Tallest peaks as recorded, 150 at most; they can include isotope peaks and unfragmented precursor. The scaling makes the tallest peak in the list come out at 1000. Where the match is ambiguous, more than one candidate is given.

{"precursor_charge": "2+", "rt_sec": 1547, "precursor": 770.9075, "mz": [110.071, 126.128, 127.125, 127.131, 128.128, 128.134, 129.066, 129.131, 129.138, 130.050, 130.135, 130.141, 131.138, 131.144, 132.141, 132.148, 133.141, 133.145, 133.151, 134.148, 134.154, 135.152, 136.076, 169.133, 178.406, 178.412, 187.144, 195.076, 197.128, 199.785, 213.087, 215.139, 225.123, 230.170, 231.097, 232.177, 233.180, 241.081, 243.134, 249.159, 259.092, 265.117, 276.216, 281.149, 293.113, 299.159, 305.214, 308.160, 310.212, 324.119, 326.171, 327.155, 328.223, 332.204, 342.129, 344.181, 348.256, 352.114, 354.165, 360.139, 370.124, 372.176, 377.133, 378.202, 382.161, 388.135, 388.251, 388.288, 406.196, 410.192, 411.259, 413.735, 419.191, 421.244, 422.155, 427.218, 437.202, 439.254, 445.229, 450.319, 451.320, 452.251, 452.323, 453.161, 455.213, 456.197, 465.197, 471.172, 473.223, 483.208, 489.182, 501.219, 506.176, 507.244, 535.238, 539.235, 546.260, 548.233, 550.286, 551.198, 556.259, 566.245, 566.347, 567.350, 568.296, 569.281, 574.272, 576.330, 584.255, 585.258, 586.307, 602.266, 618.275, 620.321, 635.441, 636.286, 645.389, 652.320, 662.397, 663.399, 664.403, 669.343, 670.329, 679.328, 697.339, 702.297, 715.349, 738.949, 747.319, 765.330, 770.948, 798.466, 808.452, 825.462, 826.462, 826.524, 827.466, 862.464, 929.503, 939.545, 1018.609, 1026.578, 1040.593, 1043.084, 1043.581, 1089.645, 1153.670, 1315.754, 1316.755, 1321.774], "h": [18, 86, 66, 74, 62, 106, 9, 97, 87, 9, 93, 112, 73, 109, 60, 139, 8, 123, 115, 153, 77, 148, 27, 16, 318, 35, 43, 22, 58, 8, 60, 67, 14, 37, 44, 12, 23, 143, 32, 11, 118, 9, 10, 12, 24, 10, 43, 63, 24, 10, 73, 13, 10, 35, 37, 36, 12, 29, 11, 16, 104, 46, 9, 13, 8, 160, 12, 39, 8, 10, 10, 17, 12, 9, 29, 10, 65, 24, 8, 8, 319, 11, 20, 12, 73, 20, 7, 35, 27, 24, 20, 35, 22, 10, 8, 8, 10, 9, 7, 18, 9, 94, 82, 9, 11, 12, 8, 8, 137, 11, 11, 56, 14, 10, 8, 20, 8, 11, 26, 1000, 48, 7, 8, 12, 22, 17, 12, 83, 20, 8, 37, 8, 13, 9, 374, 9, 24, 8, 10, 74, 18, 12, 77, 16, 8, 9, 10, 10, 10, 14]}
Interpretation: EEEITLYPDK(+304.21) (99%)
Modified residues: a TMTpro tag on K10
Chemical formula: C63[13C]7H110N12[15N]2O24
Precursor error: +0.7 ppm
Source protein: Ubiquitin carboxyl-terminal hydrolase 7 (USP7, Q93009)
Protein's organism: Homo sapiens
Fragment ions: 451.320 y1, 566.347 y2, 663.399 y3, 826.462 y4, 939.545 y5, 1040.593 y6, 1153.670 y7, 259.092 b2, 388.135 b3, 501.219 b4, 602.266 b5, 715.349 b6, 645.389 y3-H2O, 808.452 y4-H2O, 241.081 b2-H2O, 370.124 b3-H2O, 483.208 b4-H2O, 584.255 b5-H2O, 697.339 b6-H2O, 231.097 a2, 360.139 a3, 473.223 a4, 574.272 a5, 187.144 internal-IT-CO, 197.128 internal-IT-H2O, 213.087 internal-PD, 215.139 internal-IT, 225.123 internal-EI-H2O, 243.134 internal-EI, 310.212 internal-ITL-H2O, 326.171 internal-EIT-H2O, 328.223 internal-ITL, 344.181 internal-EIT, 354.165 internal-EEI-H2O, 372.176 internal-EEI, 378.202 internal-TLY, 136.076 Y immonium, 305.214 intact tag, 126.128 reporter, 127.125 reporter, 127.131 reporter, 128.128 reporter, 128.134 reporter, 129.131 reporter, 129.138 reporter, 130.135 reporter, 130.141 reporter, 131.138 reporter, 131.144 reporter, 132.141 reporter, 132.148 reporter, 133.141 reporter, 133.145 reporter, 133.151 reporter, 134.148 reporter, 134.154 reporter, 135.152 reporter, 452.323 y1 isotope, 567.350 y2 isotope, 585.258 b5-H2O isotope, 664.403 y3 isotope, 827.466 y4 isotope

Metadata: The biological source of the sample is Homo sapiens. The study tests whether degrading MDM2 (KTX-049, KT-253) activates p53 more potently than inhibiting it (DS-3032) in Merkel cell carcinoma. In this dataset, virus-positive MCC cell lines MKL-1 and WaGa were treated in triplicate with DMSO, KTX-049 or DS-3032 for 1 or 24 h. Their proteomes were profiled by TMT multiplexing, with each run being one fraction of a cell-line plex. Protease for the digest: trypsin. These are HCD spectra acquired on Orbitrap Fusion Lumos.